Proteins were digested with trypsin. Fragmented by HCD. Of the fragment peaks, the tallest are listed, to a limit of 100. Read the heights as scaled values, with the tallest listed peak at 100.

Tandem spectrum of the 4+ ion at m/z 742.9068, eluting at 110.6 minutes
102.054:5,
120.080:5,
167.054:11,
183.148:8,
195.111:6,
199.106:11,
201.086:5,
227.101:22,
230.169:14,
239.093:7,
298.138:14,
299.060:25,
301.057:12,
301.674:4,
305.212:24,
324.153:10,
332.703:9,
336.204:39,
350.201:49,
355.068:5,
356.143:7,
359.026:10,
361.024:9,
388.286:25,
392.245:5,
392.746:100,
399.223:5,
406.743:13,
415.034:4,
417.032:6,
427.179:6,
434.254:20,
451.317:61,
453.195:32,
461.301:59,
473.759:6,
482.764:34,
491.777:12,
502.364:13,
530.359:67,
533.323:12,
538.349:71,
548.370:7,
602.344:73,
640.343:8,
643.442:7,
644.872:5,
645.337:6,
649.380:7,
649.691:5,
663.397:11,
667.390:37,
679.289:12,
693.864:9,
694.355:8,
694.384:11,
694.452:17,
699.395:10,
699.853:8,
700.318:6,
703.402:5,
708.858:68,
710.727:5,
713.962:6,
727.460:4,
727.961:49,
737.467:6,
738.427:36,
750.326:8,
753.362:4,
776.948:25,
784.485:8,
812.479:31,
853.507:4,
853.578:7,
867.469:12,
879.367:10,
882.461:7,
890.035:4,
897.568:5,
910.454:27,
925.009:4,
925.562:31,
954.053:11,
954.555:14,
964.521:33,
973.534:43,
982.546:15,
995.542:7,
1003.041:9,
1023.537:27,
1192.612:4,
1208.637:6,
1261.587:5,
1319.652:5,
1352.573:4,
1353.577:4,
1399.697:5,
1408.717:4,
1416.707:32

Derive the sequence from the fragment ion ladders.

With a charge of 4+, the precursor at m/z 742.9068 amounts to 2967.598 Da as a neutral molecule.

y series read C-terminus first; origin at water plus a proton (19.018):
y1 451.317: +432.299 = K(+304.21)
y2 538.349: +87.032 = S
y3 667.390: +129.041 = E
y4 738.427: +71.037 = A
y5 867.469: +129.042 = E
y6 964.521: +97.052 = P
y ion 1319.652: +355.131 = a gap (residues unknown)
y ion 1416.707: +97.055 = P
MH+ - last y ion: 1551.90 = a gap (residues unknown)

b ions in order from the N-terminus, measured from a proton (1.007):
b1 434.254: +433.247 = E with the terminal +304.21
b2 533.323: +99.069 = V
b3 700.318: +166.995 = S(+79.97)
b5 910.454: +210.136 = maybe L/I + P; order not shown
b6 1023.537: +113.083 = L/I

Given the precursor mass, the b ion at 1023.537 and the y ion at 1416.707 break bonds that are 529.37 apart: maybe K(+304.21) + P; order not shown

So far the sequence reads [+304.2071]-EVS[+79.9663][210.136 Da]L[529.37 Da]P[355.131 Da]PEAESK[+304.2071], with masses in place of the unread parts. Mass does not tell L from I, so L stands for either.

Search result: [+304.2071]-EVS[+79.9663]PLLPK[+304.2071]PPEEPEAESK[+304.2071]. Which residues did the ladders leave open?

The gap of 210.136 is PL, calculated 210.137.
The gap of 529.37 is PK[+304.2071], calculated 529.355.
The gap of 355.131 is PEE, calculated 355.138.
Peptide mass: 2967.603 Da (calculated).

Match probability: 99%
Fragment ions: {"102.054": "immonium E", "195.111": "int. PP", "199.106": "int. PE-CO", "201.086": "int. EA", "227.101": "int. PE", "298.138": "int. PEA", "305.212": "intact tag", "324.153": "int. PPE", "356.143": "int. PEE", "427.179": "int. EPEA", "434.254": "b1", "451.317": "y1", "453.195": "int. PPEE", "473.759": "y6-H2O++", "482.764": "y6++", "502.364": "int. PK[+304.2071]-CO", "530.359": "int. PK[+304.2071]", "533.323": "b2", "538.349": "y2", "602.344": "b3-H3PO4", "643.442": "int. LPK[+304.2071]", "649.380": "y3-H2O", "667.390": "y3", "679.289": "int. PPEEPE", "699.395": "b4-H3PO4", "699.853": "y10-H2O++", "700.318": "b3", "708.858": "y10++", "727.961": "b8-H3PO4++", "738.427": "y4", "776.948": "b8++", "812.479": "b5-H3PO4", "853.507": "int. PK[+304.2071]PPE", "853.578": "int. PLLPK[+304.2071]", "867.469": "y5", "882.461": "a5", "910.454": "b5", "925.009": "y11++", "925.562": "b6-H3PO4", "954.053": "b12-H3PO4++", "954.555": "b12-H3PO4++ iso1", "964.521": "y6", "973.534": "y12++", "982.546": "int. PK[+304.2071]PPEE", "995.542": "a6", "1003.041": "b12++", "1023.537": "b6", "1319.652": "y9", "1416.707": "y10"}